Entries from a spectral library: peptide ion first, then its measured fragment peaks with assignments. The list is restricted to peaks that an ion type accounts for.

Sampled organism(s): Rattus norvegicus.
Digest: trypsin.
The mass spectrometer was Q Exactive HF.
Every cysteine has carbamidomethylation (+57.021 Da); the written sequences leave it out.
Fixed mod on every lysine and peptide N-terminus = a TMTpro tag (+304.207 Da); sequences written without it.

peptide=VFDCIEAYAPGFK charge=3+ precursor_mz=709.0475
mz 120.081 intens 0.05 "immonium F"
mz 136.076 intens 0.29 "immonium Y"
mz 155.081 intens 0.09 "int(PG)"
mz 173.092 intens 0.01 "int(EA-CO)"
mz 201.087 intens 0.02 "int(EA)"
mz 207.113 intens 0.03 "int(AY-CO)"
mz 235.108 intens 0.02 "int(AY)"
mz 243.134 intens 0.04 "int(IE)"
mz 263.103 intens 0.02 "int(FD)"
mz 302.150 intens 0.02 "int(PGF)"
mz 305.215 intens 0.05 "whole tag"
mz 376.288 intens 0.02 "a1"
mz 403.165 intens 0.01 "int(CIE)"
mz 404.283 intens 0.13 "b1"
mz 423.132 intens 0.02 "int(FDC)"
mz 451.320 intens 0.22 "y1"
mz 551.351 intens 0.08 "b2"
mz 598.388 intens 0.16 "y2"
mz 650.362 intens 0.01 "y9++"
mz 655.410 intens 0.28 "y3"
mz 666.378 intens 0.26 "b3"
mz 752.463 intens 1.00 "y4"
mz 798.414 intens 0.06 "a4"
mz 823.500 intens 0.11 "y5"
mz 826.409 intens 0.79 "b4"
mz 911.498 intens 0.06 "a5"
mz 939.493 intens 0.27 "b5"
mz 986.566 intens 0.02 "y6"
mz 1040.540 intens 0.02 "a6"
mz 1068.536 intens 0.28 "b6"
mz 1111.579 intens 0.02 "a7"
mz 1139.573 intens 0.32 "b7"
mz 1274.642 intens 0.02 "a8"
mz 1302.637 intens 0.05 "b8"
mz 1373.672 intens 0.02 "b9"
Confidence in the match: 0.99

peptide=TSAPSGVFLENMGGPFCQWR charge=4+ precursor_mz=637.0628
mz 120.081 intens 1.00 "immonium F"
mz 155.082 intens 0.08 "int(GP)"
mz 175.119 intens 0.16 "y1"
mz 233.165 intens 0.14 "int(FL-CO)"
mz 243.134 intens 0.06 "int(LE)"
mz 261.159 intens 0.08 "int(FL)"
mz 305.215 intens 0.23 "whole tag"
mz 341.182 intens 0.06 "int(PSGV)"
mz 361.199 intens 0.12 "y2"
mz 406.261 intens 0.11 "b1"
mz 475.284 intens 0.14 "b2-H2O"
mz 489.256 intens 0.13 "y3"
mz 493.295 intens 0.30 "b2"
mz 536.337 intens 0.17 "a3"
mz 546.321 intens 0.12 "b3-H2O"
mz 564.332 intens 0.93 "b3"
mz 649.288 intens 0.46 "y4"
mz 720.422 intens 0.14 "a5"
mz 748.417 intens 0.10 "b5"
mz 787.428 intens 0.21 "b6-H2O"
mz 796.356 intens 0.42 "y5"
mz 805.438 intens 0.59 "b6"
mz 876.511 intens 0.09 "a7"
mz 886.496 intens 0.15 "b7-H2O"
mz 893.409 intens 0.75 "y6"
mz 904.506 intens 0.56 "b7"
mz 950.430 intens 0.41 "y7"
mz 990.424 intens 0.06 "y8-NH3"
mz 1007.452 intens 0.93 "y8"
mz 1033.566 intens 0.10 "b8-H2O"
mz 1051.575 intens 0.22 "b8"
mz 1138.493 intens 0.17 "y9"
mz 1252.537 intens 0.16 "y10"
mz 1381.579 intens 0.10 "y11"
Confidence in the match: 0.99